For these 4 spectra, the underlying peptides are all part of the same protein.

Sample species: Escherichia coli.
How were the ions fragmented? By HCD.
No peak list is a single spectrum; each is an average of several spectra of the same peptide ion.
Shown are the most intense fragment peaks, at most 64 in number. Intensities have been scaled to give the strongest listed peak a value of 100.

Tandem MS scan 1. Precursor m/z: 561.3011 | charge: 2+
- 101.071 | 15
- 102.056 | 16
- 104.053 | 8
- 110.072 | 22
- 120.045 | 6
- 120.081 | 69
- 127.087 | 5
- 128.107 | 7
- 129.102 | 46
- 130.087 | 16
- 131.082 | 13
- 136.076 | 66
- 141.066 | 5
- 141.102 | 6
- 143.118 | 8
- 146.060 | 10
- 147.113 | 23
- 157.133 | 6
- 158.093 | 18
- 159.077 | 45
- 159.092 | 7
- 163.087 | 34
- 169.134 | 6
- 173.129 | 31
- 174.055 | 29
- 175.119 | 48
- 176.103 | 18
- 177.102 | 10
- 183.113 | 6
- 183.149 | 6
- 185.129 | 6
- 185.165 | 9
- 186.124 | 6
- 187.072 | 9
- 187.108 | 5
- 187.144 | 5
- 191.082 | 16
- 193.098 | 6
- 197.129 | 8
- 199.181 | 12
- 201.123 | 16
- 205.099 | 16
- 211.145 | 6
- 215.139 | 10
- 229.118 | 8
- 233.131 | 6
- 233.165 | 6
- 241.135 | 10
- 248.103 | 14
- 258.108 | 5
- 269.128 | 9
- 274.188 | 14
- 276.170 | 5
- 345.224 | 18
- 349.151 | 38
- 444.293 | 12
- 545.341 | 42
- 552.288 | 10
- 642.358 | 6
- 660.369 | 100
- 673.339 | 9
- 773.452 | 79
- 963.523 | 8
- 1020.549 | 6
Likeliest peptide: TGW[Trp->Kynurenin]LDTVAVR (prob. 99%)
Ions assigned: y6 660.369, y7 773.452, y1 175.119, b2 159.077, y5 545.341, b3 349.151, int TV-CO 173.129, y1-NH3 158.093, y3 345.224, int TV 201.123, y2 274.188, int GW[Trp->Kynurenin] 248.103, a2 131.082, y4 444.293, y8 963.523, int LD 229.118, immonium W 159.092, int TV-H2O 183.113, y9 1020.549, y6-H2O 642.358, b2-H2O 141.066

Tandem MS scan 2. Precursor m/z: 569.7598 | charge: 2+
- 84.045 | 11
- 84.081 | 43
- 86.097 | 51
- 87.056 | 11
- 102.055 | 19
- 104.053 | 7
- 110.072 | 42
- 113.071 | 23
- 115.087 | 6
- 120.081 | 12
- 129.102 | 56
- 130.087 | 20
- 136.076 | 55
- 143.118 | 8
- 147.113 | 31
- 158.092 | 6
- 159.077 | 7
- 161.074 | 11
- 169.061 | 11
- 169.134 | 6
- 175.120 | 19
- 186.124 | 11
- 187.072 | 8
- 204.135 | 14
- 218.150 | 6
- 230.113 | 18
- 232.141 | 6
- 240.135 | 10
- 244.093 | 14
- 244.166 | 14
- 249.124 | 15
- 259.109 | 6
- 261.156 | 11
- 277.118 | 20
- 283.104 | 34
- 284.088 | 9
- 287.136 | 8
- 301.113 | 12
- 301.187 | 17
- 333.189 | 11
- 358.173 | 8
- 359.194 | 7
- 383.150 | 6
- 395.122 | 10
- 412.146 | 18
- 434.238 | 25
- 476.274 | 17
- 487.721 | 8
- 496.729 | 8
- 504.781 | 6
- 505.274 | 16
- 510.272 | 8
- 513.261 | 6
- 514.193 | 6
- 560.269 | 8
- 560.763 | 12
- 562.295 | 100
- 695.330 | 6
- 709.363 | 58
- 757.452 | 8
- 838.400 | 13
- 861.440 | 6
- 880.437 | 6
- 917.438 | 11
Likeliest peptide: Q[Deamidated]GNEFGATTGR (prob. 98%)
Ions assigned: y6 562.295, y7 709.363, b3-H2O 283.104, y4 434.238, a1 102.055, y1 175.120, int GAT 230.113, b4-H2O 412.146, y5 505.274, y8 838.400, immonium F 120.081, b3 301.113, immonium E-H2O 84.045, b2-H2O 169.061, y3 333.189, immonium N 87.056, b3-NH3 284.088, y10-NH3++ 496.729, b2 187.072, a2 159.077, y2 232.141, y1-NH3 158.092

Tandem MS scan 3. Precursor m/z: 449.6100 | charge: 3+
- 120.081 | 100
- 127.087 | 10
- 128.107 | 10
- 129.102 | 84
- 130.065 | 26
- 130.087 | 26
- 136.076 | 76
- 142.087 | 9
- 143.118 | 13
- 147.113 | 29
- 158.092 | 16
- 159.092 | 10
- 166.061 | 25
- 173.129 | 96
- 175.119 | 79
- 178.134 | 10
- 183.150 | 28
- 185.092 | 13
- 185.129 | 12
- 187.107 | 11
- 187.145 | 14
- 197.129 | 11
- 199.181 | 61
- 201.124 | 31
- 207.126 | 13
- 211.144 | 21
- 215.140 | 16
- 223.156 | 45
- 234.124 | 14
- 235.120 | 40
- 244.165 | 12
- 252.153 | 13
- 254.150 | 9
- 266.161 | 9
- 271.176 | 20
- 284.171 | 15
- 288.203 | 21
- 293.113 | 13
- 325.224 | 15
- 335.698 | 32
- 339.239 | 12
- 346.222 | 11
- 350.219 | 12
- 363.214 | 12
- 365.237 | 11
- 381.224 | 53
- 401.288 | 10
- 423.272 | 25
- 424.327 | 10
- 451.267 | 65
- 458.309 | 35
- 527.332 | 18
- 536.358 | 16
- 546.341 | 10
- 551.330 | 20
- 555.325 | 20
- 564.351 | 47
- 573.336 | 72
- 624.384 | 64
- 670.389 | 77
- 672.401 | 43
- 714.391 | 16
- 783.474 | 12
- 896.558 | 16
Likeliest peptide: TVLHLIPS[Formyl]GILR (prob. 99%)
Ions assigned: a2 173.129, y1 175.119, y6 670.389, y5 573.336, b4 451.267, b5 564.351, y4 458.309, y6++ 335.698, b2 201.124, a4 423.272, y2 288.203, y2-NH3 271.176, y5-H2O 555.325, y1-NH3 158.092, a5 536.358, y8 896.558, y7 783.474, int VLH 350.219, y3 401.288, b5-H2O 546.341

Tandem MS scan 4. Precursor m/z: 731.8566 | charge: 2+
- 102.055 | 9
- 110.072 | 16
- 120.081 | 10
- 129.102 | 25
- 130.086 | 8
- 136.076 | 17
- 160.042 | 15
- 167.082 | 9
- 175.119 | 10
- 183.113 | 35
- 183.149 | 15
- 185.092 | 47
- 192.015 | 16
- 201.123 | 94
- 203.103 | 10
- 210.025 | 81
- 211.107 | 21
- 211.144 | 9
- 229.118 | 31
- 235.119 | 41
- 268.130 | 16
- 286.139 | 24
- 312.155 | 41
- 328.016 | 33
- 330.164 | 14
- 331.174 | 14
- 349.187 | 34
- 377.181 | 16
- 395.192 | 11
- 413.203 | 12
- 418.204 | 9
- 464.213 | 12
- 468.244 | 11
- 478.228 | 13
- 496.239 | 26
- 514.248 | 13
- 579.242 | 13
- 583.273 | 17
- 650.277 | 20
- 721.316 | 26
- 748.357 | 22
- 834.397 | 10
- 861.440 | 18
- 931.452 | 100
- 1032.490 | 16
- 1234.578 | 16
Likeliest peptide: EVTTTPLAADDWK[Oxidation] (prob. 99%)
Ions assigned: y8 931.452, a2 201.123, int TT-H2O 185.092, b3-H2O 312.155, y2 349.187, b2 229.118, y6 721.316, b2-H2O 211.107, y5 650.277, int PLAADD 583.273, y11 1234.578, y9 1032.490, int PL-CO 183.149, y2-H2O 331.174, b3 330.164, b5-H2O 514.248, y4 579.242, b4-H2O 413.203, y3 464.213, int PLAAD 468.244, y7 834.397, int TT 203.103, a1 102.055, int PL 211.144

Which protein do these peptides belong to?
Adenylosuccinate synthetase (purA, P0A7D4).

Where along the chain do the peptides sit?
TVLHLIPSGILR (51-62), QGNEFGATTGR (294-304), TGWLDTVAVR (308-317), EVTTTPLAADDWK (355-367).

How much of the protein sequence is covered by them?
46/432 residues (11%).